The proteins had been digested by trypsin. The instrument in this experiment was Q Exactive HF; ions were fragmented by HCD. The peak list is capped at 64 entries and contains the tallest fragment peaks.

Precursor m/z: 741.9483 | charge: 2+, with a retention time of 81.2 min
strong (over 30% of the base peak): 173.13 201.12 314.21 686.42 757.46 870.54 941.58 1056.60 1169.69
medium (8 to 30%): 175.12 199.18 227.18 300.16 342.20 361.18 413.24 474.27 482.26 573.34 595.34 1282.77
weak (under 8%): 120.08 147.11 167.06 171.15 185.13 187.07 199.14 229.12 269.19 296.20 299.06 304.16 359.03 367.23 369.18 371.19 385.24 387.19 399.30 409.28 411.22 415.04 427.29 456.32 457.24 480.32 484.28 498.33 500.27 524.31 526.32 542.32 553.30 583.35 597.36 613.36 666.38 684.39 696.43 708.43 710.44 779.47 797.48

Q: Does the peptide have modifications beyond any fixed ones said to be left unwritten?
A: Modifications to report: none.

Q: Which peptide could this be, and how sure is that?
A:
  SILIDALALVLGER - 0.99

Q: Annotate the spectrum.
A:
173.13,a2
175.12,y1
185.13,int(AL)
187.07,int(DA)
199.18,int(IL-CO)
201.12,b2
227.18,int(IL)
229.12,int(ID)
296.20,b3-H2O
300.16,int(IDA)
304.16,y2
314.21,b3
342.20,int(LID)
361.18,y3
371.19,int(DALA)
399.30,a4
409.28,b4-H2O
413.24,int(LIDA)
427.29,b4
457.24,y4-NH3
474.27,y4
524.31,b5-H2O
542.32,b5
573.34,y5
595.34,b6-H2O
613.36,b6
686.42,y6
708.43,b7-H2O
757.46,y7
779.47,b8-H2O
797.48,b8
870.54,y8
941.58,y9
1056.60,y10
1169.69,y11
1282.77,y12

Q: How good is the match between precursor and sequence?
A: m/z (calc) = 741.9481; error = +0.2 ppm.

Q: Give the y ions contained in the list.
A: y1, y2, y3, y4, y5, y6, y7, y8, y9, y10, y11 and y12.

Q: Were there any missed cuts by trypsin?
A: No, none.

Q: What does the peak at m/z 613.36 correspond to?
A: What appears at m/z 613.36 is b6, namely the first 6 residues (SILIDA), charge 1+.